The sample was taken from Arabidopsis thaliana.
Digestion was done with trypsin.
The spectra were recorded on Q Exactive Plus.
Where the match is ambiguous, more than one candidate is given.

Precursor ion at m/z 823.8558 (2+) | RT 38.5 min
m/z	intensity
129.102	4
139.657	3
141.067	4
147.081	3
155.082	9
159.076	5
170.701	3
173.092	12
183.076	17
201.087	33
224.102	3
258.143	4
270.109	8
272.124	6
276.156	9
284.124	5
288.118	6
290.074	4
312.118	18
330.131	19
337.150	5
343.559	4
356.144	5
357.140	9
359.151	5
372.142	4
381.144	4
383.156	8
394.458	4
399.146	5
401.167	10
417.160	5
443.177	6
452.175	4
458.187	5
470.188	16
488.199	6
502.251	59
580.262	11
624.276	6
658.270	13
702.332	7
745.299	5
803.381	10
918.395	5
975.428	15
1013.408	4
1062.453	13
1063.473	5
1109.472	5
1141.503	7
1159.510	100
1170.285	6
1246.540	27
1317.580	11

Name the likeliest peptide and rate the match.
{"EAEASPSGDTAEPEEK": "firm"}

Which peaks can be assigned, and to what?
y11 at 1159.510 | y4 at 502.251 | b2 at 201.087 | y12 at 1246.540 | b3 at 330.131 | b3-H2O at 312.118 | b2-H2O at 183.076 | b5-H2O at 470.188 | y9 at 975.428 | y10 at 1062.453 | a2 at 173.092 | y11^2 at 580.262 | y13 at 1317.580 | y7 at 803.381 | b4 at 401.167 | y2 at 276.156 | int(PSGD) at 357.140 | int(EAS-H2O) at 270.109 | b4-H2O at 383.156 | y6 at 702.332 | y11-H2O at 1141.503 | int(EAS) at 288.118 | int(AEA) at 272.124 | b5 at 488.199 | int(DTAE) at 417.160 | y8 at 918.395 | int(PSGDT) at 458.187 | int(AS) at 159.076 | int(EPE) at 356.144 | int(AS-H2O) at 141.067 | y2-H2O at 258.143 | y1-H2O at 129.102

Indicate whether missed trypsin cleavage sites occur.
Missed sites: 0.

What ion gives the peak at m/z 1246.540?
mz=1246.540; ion=y12; description=the last 12 residues (SPSGDTAEPEEK), charge 1+